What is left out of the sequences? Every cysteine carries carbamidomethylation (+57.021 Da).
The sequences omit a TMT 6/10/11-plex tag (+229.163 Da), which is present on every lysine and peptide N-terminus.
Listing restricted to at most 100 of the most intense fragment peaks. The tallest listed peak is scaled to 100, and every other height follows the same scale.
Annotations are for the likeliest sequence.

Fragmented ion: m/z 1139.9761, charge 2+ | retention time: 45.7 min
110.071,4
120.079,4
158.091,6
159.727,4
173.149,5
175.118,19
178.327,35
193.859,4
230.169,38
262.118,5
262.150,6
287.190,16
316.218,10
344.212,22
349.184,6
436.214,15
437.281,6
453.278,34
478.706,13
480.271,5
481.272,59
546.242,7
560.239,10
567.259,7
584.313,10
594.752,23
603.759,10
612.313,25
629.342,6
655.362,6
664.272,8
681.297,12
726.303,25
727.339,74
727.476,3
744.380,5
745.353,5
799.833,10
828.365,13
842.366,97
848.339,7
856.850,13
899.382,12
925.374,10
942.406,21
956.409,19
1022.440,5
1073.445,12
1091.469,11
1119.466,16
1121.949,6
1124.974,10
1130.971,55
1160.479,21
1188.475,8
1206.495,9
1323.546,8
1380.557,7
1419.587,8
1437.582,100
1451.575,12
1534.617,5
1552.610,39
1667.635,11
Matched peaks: 110.07 [H immonium], 120.08 [F immonium], 158.09 [y1-NH3+], 175.12 [y1+], 230.17 [whole tag], 262.12 [int(NF)], 262.15 [y2+], 287.19 [b1+], 316.22 [a2+], 344.21 [b2+], 349.18 [y3+], 436.21 [y4+], 453.28 [a3+], 481.27 [b3+], 560.24 [b9++], 567.26 [y5+], 584.31 [a4+], 594.75 [b10-H2O++], 603.76 [b10++], 612.31 [b4+], 664.27 [y6-NH3+], 681.30 [y6+], 726.30 [b12++], 727.34 [b5+], 799.83 [b13++], 828.37 [y7+], 842.37 [b6+], 848.34 [b14-NH3++], 856.85 [b14++], 899.38 [b7+], 925.37 [y8-NH3+], 942.41 [y8+], 956.41 [b8+], 1073.45 [y9+], 1091.47 [a9+], 1119.47 [b9+], 1130.97 [precursor-H2O++], 1160.48 [y10+], 1188.48 [b10-H2O+], 1206.50 [b10+], 1323.55 [y11+], 1380.56 [y12+], 1419.59 [y13-H2O+], 1437.58 [y13+], 1451.58 [b12+], 1534.62 [y14-H2O+], 1552.61 [y14+], 1667.64 [y15+]
Sequence: GGHMDDGGYSMNFNMSSSR - 99%
PTMs: only the fixed ones
Formula: C89[13C]4H140N27[15N]O33S3
Calculated mass: 2277.9404 Da
Error: -1.2 ppm
Share of listed intensity explained: 89%
Bond coverage: 18 of 18
Measured neutral mass: 2277.938 Da

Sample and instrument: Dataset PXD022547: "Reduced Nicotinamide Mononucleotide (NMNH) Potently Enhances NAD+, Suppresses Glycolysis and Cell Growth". The sample was prepared from Homo sapiens. Protease used: trypsin. Run on Orbitrap Fusion Lumos, fragmented with HCD.